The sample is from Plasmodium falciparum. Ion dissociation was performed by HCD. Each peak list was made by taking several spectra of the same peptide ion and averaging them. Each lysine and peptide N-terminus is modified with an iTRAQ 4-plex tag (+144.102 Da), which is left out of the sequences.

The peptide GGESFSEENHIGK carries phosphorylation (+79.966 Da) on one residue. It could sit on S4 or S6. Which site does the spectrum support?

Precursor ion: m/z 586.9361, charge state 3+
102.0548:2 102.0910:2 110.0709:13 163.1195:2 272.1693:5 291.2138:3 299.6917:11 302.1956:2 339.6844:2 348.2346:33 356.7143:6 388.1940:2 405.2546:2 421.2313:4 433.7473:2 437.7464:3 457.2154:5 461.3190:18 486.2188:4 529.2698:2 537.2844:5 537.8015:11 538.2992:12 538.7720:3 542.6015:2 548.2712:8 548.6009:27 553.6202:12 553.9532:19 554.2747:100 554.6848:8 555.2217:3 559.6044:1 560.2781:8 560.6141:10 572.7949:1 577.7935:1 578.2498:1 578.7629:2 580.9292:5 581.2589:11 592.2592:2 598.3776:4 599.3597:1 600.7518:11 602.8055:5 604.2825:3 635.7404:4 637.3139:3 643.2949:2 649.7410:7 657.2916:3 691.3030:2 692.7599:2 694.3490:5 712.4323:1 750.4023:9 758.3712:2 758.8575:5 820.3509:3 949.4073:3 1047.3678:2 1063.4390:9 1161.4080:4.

S4 accounts for y8^2 at 529.2698 and y9^2 at 602.8055, which S6 cannot do. The modification is located at S4, i.e. GGES[+79.9663]FSEENHIGK.

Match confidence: 0.98
Matched peaks: 102.0548 = imm(E), 110.0709 = imm(H), 291.2138 = y1, 299.6917 = y4^2, 348.2346 = y2, 356.7143 = y5^2, 388.1940 = b3, 421.2313 = y6^2, 457.2154 = b4-98, 461.3190 = y3, 529.2698 = y8^2, 554.2747 = precursor-98^3, 580.9292 = precursor-18^3, 581.2589 = precursor-17^3, 598.3776 = y4, 600.7518 = b10-98^2, 602.8055 = y9^2, 604.2825 = b5-98, 637.3139 = y10-98^2, 649.7410 = b10^2, 657.2916 = b11-98^2, 820.3509 = b7-98, 949.4073 = b8-98, 1047.3678 = b8, 1063.4390 = b9-98, 1161.4080 = b9